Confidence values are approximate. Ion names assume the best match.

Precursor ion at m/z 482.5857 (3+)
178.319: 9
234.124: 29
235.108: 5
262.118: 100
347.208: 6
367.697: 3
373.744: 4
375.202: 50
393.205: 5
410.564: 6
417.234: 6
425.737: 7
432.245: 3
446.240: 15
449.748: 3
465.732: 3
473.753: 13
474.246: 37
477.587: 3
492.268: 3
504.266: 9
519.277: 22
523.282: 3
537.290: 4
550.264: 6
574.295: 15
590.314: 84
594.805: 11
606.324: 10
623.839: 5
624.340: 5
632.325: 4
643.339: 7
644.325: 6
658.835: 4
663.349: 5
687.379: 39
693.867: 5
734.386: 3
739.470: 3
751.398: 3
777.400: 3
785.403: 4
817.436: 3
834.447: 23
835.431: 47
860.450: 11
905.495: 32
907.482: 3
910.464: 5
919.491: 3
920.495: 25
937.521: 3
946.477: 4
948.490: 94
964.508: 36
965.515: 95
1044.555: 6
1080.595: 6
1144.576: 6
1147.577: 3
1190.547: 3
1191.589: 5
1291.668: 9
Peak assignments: 492.268 -> y9(2+); 606.324 -> y11(2+) +DL; 537.290 -> z5; 1080.595 -> z10; 235.108 -> b2 +YA; 910.464 -> c8; 1144.576 -> c10 +HP; 658.835 -> c12(2+) +TA; 965.515 -> y9-18
Matches: {"YADLGPLYHPTAK": "90%"}
Modified residues: none
Formula: C68H100N16O19
Monoisotopic mass: 1444.7351 Da
Bond coverage: 6 of 12
Order not fixed by the main ion series: Y1-A2, G5-Y8, H9-P10, T11-A12
Another precursor seems to contribute: NFLASDLGK, charge 2, m/z 482.76; its peaks: 262.118 -> b2; 375.202 -> b3; 432.245 -> y4; 446.240 -> b4; 519.277 -> y5; 590.314 -> y6

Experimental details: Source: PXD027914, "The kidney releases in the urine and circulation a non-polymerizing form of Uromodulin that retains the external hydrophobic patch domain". Sample conditions: organism: Homo sapiens; method: Orbitrap Fusion Lumos, trypsin digest, EThcD. The protease here was trypsin. Fragmentation: EThcD.